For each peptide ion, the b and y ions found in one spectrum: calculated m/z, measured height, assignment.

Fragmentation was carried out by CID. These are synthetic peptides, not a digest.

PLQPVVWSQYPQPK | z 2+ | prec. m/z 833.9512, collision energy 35
244.166 1 y2
339.203 25 b3
372.224 1 y3
424.219 1 y7++
436.255 1 b4
469.277 12 y4
517.259 1 y8++
535.324 4 b5
566.793 1 y9++
616.327 1 y10++
632.340 9 y5
634.392 13 b6
664.854 6 y11++
728.883 12 y12++
760.399 4 y6
785.425 1 y13++
820.472 7 b7
847.431 19 y7
907.504 2 b8
1033.510 38 y8
1035.562 5 b9
1132.579 15 y9
1198.625 9 b10
1231.647 3 y10
1295.678 1 b11
1328.700 100 y11
1423.737 6 b12
1456.758 3 y12
1520.790 1 b13
1569.842 1 y13

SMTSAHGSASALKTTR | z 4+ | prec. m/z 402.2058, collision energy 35
169.108 1 y4+++
175.119 1 y1
189.111 1 y3++
206.803 1 y5+++
219.080 5 b2
253.158 1 y4++
259.492 1 y7+++
276.167 1 y2
283.171 1 y8+++
308.131 1 b6++
309.700 1 y5++
320.127 1 b3
331.189 1 y10+++
336.642 1 b7++
345.219 1 y6++
376.876 2 y11+++
377.214 2 y3
388.735 1 y7++
400.555 1 y12+++
407.159 1 b4
415.677 1 b9++
424.253 1 y8++
429.565 4 y13+++
459.193 1 b10++
463.248 100 y14+++
467.769 1 y9++
477.901 1 b15+++
496.280 2 y10++
505.309 1 y4
506.928 4 y15+++
551.253 1 b12++
564.810 1 y11++
600.328 1 y12++
618.393 1 y5
643.844 1 y13++
672.277 1 b7
689.430 1 y6
694.368 1 y14++
716.348 1 b15++
830.346 1 b9
847.500 1 y8
934.532 1 y9
988.415 1 b11

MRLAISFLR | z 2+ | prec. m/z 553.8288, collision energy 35
175.119 15 y1
288.149 24 b2
288.203 24 y2
293.181 1 b5++
353.716 1 y6++
401.233 5 b3
410.231 2 b7++
410.258 2 y7++
435.271 4 y3
466.773 2 b8++
472.270 4 b4
488.309 10 y8++
522.303 26 y4
585.354 13 b5
635.388 20 y5
672.386 9 b6
706.425 32 y6
819.455 100 b7
819.509 100 y7
932.539 38 b8
975.610 1 y8